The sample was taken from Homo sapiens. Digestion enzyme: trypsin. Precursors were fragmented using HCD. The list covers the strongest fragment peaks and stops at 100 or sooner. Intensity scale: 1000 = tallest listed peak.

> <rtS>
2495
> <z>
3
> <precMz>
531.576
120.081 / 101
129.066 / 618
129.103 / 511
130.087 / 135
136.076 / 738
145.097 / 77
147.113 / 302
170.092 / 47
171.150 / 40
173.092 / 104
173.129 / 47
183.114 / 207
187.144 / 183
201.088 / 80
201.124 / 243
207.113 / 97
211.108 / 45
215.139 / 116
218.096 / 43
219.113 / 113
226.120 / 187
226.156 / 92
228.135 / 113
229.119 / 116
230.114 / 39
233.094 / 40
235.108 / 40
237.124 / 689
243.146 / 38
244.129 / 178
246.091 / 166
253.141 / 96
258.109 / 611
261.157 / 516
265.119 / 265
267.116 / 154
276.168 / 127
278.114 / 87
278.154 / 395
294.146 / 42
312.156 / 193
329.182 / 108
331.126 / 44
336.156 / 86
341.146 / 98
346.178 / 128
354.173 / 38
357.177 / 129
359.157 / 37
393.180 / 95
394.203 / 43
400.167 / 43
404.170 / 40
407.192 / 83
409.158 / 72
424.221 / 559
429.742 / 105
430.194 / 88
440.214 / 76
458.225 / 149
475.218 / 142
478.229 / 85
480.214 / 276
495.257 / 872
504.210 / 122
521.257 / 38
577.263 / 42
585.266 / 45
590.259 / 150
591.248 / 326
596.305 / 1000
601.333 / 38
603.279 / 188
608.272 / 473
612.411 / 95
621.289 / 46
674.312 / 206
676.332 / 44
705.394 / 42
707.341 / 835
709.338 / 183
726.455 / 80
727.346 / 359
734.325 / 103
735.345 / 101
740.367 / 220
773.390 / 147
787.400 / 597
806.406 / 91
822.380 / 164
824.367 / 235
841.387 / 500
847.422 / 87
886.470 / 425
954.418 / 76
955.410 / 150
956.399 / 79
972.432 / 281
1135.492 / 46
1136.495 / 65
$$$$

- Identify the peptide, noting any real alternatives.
  GAEVTYMNMTAYNK
Reliability: 99%
Close rivals: none close

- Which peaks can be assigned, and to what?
  129.07 (b2), 129.10 (y1-H2O), 130.09 (y1-NH3), 136.08 (imm Y), 145.10 (internal TA-CO), 147.11 (y1), 173.09 (internal TA), 173.13 (internal VT-CO), 183.11 (internal VT-H2O), 201.09 (internal AE), 201.12 (internal VT), 207.11 (internal AY-CO), 211.11 (internal EV-H2O), 218.10 (internal MN-CO), 229.12 (internal EV), 230.11 (a3), 233.09 (internal MT), 235.11 (internal AY), 237.12 (internal TY-CO), 243.15 (y2-H2O), 244.13 (y2-NH3), 246.09 (internal MN), 258.11 (b3), 261.16 (y2), 265.12 (internal TY), 278.11 (internal YN), 329.18 (a4), 336.16 (internal TAY), 357.18 (b4), 407.19 (y3-NH3), 409.16 (internal YMN), 424.22 (y3), 440.21 (b5-H2O), 458.23 (b5), 478.23 (y4-NH3), 495.26 (y4), 596.31 (y5), 603.28 (b6-H2O), 621.29 (b6), 709.34 (y6-H2O), 727.35 (y6), 734.33 (b7-H2O), 824.37 (y7-NH3), 841.39 (y7), 954.42 (y8-H2O), 955.41 (y8-NH3), 972.43 (y8), 1135.49 (y9)

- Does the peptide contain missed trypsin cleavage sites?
  Count: 0.

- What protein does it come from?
  Inactive phospholipase D5 (PLD5, Q8N7P1), residues 203 to 216.